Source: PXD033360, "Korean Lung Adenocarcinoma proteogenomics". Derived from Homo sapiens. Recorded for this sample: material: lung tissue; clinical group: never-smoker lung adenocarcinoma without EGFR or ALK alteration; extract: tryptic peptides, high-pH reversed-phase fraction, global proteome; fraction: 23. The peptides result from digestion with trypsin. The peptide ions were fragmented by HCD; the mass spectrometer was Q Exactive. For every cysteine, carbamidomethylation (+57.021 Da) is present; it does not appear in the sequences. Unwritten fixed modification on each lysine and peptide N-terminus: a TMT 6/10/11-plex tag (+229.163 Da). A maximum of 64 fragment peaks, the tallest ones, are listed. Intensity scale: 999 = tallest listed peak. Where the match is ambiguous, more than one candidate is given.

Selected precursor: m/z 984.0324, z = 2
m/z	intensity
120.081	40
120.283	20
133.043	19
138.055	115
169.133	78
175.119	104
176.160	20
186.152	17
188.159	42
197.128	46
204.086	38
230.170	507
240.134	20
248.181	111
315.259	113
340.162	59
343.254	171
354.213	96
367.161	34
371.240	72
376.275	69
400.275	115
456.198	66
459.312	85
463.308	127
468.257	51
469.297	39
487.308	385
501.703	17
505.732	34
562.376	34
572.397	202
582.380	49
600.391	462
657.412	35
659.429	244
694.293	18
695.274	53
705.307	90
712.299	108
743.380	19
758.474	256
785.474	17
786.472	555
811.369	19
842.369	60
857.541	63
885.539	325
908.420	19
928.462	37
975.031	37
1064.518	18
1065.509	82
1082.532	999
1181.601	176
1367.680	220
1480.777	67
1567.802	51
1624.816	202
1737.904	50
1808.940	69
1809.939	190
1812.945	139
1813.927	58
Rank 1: LGSLWVPGGQGGSGNPVR
Probability: 99%
Modified residues: only the fixed ones; Monoisotopic mass: 1966.0587 Da; Mass error: -4.3 ppm; Bonds covered: 10 of 17; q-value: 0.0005; Protein: Antigen peptide transporter 1 (TAP1, Q03518); Position in protein: 157-174; Species: Homo sapiens
Identified fragments: y12 (1082.53) | b5 (786.47) | tag ion (230.17) | b4 (600.39) | b3 (487.31) | b6 (885.54) | a5 (758.47) | y14 (1367.68) | a4 (572.40) | y17 (1624.82) | y13 (1181.60) | b1 (343.25) | b2 (400.28) | a1 (315.26) | y1 (175.12) | y3-NH3 (354.21) | a3 (459.31) | y12-NH3 (1065.51) | internal-VP-CO (169.13) | y3 (371.24) | y15 (1480.78) | a6 (857.54) | internal-PGGQ (340.16) | y16 (1567.80) | y4-NH3 (468.26) | b4-H2O (582.38) | internal-VP (197.13) | b3-H2O (469.30) | y10 (928.46) | parent-H2O²⁺ (975.03) | y8 (743.38) | y12-H2O (1064.52)